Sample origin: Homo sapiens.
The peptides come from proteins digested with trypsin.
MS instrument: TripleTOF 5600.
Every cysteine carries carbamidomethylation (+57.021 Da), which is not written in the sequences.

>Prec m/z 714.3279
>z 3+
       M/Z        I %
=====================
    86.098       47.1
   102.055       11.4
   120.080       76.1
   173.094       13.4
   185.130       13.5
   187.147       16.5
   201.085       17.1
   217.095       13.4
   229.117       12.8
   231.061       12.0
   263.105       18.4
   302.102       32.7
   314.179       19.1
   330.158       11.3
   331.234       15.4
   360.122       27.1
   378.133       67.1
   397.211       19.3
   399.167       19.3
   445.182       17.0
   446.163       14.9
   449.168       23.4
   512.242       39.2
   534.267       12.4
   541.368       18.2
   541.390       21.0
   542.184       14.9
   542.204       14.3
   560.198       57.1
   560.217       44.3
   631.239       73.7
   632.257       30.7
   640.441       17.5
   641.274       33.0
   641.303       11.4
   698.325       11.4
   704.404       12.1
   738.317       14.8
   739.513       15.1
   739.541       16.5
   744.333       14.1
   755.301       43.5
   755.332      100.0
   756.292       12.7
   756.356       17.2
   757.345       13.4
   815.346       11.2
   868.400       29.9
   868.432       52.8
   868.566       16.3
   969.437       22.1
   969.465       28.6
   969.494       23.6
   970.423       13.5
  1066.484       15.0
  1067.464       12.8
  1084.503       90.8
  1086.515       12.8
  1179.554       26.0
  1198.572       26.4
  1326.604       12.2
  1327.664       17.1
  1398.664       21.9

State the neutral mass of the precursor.
2139.962 Da, obtained as 3 × (m/z − 1.00728).

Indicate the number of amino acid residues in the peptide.
Length: 19 residues.

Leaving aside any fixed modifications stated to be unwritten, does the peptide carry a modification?
Yes - cyclisation to pyroglutamate on the N-terminus.

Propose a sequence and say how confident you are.
#1 (pyro)-QAFDDAIAELDTLNEDSYK	99%

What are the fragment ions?
imm L/I: 86.098
imm E: 102.055
imm F: 120.080
internal DDA: 302.102
internal FDD: 378.133
y3: 397.211
internal AFDD: 449.168
y4: 512.242
b5-H2O: 542.184
b5: 560.198
b6: 631.239
y5: 641.274
b7: 744.333
y6: 755.332
b8: 815.346
y7: 868.400
y8: 969.465
y9-H2O: 1066.484
y9-NH3: 1067.464
y10-H2O: 1179.554
y11: 1326.604

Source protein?
14-3-3 protein eta (YWHAH, Q04917), residues 199 to 217.

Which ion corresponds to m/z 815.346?
Peak m/z 815.346 -> b8: the first 8 residues (QAFDDAIA), charge 1+.

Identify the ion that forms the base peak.
The ion y6 accounts for m/z 755.332: the last 6 residues (NEDSYK), charge 1+.